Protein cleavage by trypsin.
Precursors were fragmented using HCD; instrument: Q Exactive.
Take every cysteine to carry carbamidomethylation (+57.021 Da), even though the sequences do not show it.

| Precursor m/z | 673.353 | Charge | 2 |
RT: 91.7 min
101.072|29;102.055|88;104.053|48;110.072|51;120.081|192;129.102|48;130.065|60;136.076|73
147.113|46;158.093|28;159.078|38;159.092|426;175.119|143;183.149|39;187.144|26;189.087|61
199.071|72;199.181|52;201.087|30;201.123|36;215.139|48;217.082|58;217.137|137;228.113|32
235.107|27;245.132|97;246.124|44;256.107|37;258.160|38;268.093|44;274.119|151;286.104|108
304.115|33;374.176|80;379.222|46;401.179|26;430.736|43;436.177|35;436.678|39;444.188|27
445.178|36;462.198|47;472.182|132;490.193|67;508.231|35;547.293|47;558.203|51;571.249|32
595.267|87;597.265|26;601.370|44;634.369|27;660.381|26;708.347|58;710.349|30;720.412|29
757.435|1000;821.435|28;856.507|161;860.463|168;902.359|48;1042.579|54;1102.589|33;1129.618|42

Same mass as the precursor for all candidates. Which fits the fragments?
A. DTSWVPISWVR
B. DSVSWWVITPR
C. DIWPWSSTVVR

A
Looking at matched b and y ions, we get 11 for A, 1 for B and 1 for C.

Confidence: 0.99
Explained peaks:
y1-NH3: 158.093
Imm-W: 159.092
y1: 175.119
a2: 189.087
b2-H2O: 199.071
internal IS: 201.123
b2: 217.082
internal SW-CO: 246.124
internal SW-H2O: 256.107
internal SW: 274.119
b3-H2O: 286.104
b3: 304.115
y6++: 379.222
a4: 462.198
b4-H2O: 472.182
b4: 490.193
y4: 547.293
b5-H2O: 571.249
y5: 660.381
y6: 757.435
y7: 856.507
y8: 1042.579
y9: 1129.618
Probably mixed in: MLELPEAFLAGR, charge 2, m/z 673.85; its peaks: b2 245.132, b3 374.176, y6 634.369, y8 860.463, y10 1102.589